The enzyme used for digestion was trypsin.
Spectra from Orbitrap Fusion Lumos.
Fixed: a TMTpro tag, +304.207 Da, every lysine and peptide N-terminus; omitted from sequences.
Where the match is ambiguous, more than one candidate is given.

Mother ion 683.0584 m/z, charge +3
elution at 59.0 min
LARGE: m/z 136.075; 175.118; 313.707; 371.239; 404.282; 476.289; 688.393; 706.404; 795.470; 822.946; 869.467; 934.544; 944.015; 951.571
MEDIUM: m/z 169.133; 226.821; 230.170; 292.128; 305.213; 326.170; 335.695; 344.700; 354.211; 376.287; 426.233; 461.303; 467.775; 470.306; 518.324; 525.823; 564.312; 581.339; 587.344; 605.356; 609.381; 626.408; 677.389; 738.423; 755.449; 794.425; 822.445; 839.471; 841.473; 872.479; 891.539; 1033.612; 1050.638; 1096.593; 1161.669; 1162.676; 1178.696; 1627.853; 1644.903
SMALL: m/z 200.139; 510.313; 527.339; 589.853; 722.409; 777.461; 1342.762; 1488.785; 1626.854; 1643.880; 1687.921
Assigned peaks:
* 175.118 = y1
* 371.239 = y3
* 527.339 = y4
* 626.408 = y5
* 313.707 = y5 2+
* 755.449 = y6
* 951.571 = y8
* 476.289 = y8 2+
* 1050.638 = y9
* 525.823 = y9 2+
* 1178.696 = y10
* 589.853 = y10 2+
* 1643.880 = y15
* 822.445 = y15 2+
* 404.282 = b1
* 461.303 = b2
* 518.324 = b3
* 605.356 = b4
* 706.404 = b5
* 869.467 = b6
* 1096.593 = b8
* 354.211 = y3-NH3
* 510.313 = y4-NH3
* 609.381 = y5-NH3
* 738.423 = y6-NH3
* 934.544 = y8-NH3
* 467.775 = y8-NH3 2+
* 1033.612 = y9-NH3
* 1161.669 = y10-NH3
* 581.339 = y10-NH3 2+
* 1626.854 = y15-NH3
* 587.344 = b4-H2O
* 688.393 = b5-H2O
* 376.287 = a1
* 841.473 = a6
* 292.128 = internal YQ
* 326.170 = internal PVE
* 136.075 = Imm-Y
* 305.213 = intact tag
* 822.946 = y15 2+ M+1
* 1162.676 = y10-NH3 M+1
* 1627.853 = y15-NH3 M+1
Candidates, best first:
#1 VGGSTYQVPVEVRPVR: firm, 99%
Molecular formula: C85[13C]7H152N24[15N]2O26
Calculated mass: 2046.1547 Da
Mass error: -0.6 ppm
Bonds covered: 13 of 15
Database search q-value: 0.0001